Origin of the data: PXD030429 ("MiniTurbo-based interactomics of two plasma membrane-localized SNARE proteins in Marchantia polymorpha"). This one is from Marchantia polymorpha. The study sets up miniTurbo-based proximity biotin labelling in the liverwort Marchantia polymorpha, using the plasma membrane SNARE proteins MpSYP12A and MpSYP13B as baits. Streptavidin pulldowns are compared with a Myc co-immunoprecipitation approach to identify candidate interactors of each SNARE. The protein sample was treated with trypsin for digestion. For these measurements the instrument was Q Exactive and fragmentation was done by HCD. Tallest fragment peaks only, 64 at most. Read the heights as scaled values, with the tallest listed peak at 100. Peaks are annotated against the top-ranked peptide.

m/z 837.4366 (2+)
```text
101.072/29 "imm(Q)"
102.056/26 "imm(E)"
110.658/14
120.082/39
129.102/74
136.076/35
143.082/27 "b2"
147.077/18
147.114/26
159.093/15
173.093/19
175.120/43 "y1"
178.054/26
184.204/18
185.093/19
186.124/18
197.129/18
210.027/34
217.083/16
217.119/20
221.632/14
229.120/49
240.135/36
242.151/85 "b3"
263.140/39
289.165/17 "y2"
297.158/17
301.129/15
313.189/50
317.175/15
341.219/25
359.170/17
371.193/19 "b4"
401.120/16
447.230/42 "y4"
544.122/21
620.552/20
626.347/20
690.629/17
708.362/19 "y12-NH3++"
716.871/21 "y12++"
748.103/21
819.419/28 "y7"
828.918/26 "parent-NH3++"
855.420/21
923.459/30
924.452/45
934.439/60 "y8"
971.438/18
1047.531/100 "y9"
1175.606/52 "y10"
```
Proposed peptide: AAVEQKLDC(cam)LVTGNR [confident]
Formula: C69H120N22O24S
Calculated mass: 1672.8567 Da
Mass error: +1.2 ppm
Neutral mass: 1672.859 Da
Order taken from the database: C9-V11, T12-G13